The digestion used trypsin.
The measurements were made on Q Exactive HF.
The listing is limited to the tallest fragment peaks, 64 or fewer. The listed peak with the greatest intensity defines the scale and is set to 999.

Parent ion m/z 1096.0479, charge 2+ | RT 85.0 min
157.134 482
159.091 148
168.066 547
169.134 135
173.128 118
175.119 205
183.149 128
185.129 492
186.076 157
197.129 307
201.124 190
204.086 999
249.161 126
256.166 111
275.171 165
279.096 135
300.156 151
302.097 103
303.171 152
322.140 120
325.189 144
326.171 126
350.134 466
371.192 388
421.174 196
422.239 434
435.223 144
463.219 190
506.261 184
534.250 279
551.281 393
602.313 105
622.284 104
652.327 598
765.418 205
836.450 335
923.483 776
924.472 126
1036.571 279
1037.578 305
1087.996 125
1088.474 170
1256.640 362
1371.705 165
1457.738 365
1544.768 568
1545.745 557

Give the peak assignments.
mz,ion
157.134,a2
173.128,internal LS-28
185.129,b2
201.124,internal LS
256.166,b3
275.171,y2
279.096,internal DY
300.156,internal IAD
350.134,internal ADY
371.192,b4
422.239,y3
435.223,internal YISA
463.219,internal IADY
506.261,a5
534.250,b5
551.281,y4
652.327,y5
765.418,y6
836.450,y7
923.483,y8
1036.571,y9
1037.578,y9 M+1
1256.640,y11
1457.738,y13
1544.768,y14

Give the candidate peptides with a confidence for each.
AIADYLSSNGYISALTEFQK
How sure: 0.99

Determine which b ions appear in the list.
b2, b3, b4 and b5.

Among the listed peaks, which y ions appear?
y2, y3, y4, y5, y6, y7, y8, y9, y11, y13 and y14.